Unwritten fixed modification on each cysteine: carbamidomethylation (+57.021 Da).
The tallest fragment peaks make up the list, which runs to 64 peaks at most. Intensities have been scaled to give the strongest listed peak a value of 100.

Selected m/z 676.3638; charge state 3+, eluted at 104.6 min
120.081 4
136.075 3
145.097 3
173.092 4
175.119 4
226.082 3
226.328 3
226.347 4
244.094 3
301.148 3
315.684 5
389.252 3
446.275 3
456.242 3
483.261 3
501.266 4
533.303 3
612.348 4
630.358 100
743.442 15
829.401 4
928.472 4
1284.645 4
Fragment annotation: a2 (145.097); b2 (173.092); y1 (175.119); internal-EN-H2O (226.082); internal-EN (244.094); b3 (301.148); y6²⁺ (315.684); y3 (389.252); y4 (446.275); b5-H2O (483.261); b5 (501.266); y5 (533.303); y6-H2O (612.348); y6 (630.358); y7 (743.442); b8 (829.401); b9 (928.472); b12 (1284.645)
Possible identities:
* TAQSIAQEVENLIPSGLTR: confident, 99%
Modifications: none | Molecular formula: C86H147N25O31 | Calculated monoisotopic mass: 2026.0695 Da | Error: +0.0 ppm | Cleavages seen: 11 of 18 | Taxon: Solanum lycopersicum | Cleavage: one end was not made by the enzyme | Residues whose order the peaks leave open: T1-A2, S4-I5, A6-E8, E10-L12, L17-T18

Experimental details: The origin of the sample is Solanum lycopersicum. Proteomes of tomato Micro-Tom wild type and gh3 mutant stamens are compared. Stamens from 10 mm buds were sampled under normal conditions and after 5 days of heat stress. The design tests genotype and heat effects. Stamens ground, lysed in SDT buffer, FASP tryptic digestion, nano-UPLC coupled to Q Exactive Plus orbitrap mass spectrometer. The sample: strain: Micro-Tom; material: stamens from 10 mm floral buds. Protein cleavage by trypsin.